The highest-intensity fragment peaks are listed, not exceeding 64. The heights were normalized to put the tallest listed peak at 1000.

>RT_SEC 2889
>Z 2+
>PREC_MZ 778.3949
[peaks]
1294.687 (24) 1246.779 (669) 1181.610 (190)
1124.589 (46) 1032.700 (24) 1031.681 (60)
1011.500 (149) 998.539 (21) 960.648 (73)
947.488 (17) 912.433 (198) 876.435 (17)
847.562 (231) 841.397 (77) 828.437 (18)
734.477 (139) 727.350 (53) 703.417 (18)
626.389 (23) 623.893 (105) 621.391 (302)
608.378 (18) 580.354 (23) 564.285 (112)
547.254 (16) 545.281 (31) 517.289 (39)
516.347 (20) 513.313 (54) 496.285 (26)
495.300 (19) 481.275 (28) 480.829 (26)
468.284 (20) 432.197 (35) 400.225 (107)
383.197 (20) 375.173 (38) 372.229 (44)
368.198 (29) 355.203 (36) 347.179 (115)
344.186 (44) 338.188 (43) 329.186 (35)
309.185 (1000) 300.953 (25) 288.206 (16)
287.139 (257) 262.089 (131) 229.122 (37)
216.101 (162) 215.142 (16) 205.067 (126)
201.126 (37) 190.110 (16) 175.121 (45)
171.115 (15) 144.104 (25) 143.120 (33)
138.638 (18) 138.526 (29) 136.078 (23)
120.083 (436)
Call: M(ox)GGIGLVANYPEYR 0.99
Formula: C69H106N18O21S
Theoretical neutral mass: 1554.7501 Da
Precursor mass error: +16.2 ppm
Matched intensity: 26%
Bond coverage: 11 of 13
Source protein: GNAT family N-acetyltransferase (RAK27_01375, A0AAW9JYM9)
Protein positions: 74-87
Taxon: Carnobacterium maltaromaticum
Order not shown by the fragments: M1-G2, P11-E12
Annotation:
imm. Y 136.08
y1 175.12
b2 205.07
b3 262.09
y2 338.19
a4 347.18
b5-64 368.20
b4 375.17
b5 432.20
a6 517.29
b6 545.28
y4-17 547.25
y4 564.29
b7-64 580.35
y5 727.35
y6 841.40
y7 912.43
y8 1011.50
y9 1124.59
y10 1181.61
y11 1294.69

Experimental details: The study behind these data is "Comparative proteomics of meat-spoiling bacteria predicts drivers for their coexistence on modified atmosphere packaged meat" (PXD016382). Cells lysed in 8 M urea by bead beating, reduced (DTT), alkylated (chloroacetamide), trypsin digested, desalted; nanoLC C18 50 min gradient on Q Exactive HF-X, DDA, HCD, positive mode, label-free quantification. Recorded for this sample: material: bacterial cells; medium: meat simulation medium; time: exponential growth phase. Digestion protease: trypsin. Instrument: Q Exactive HF-X (fragmentation by HCD).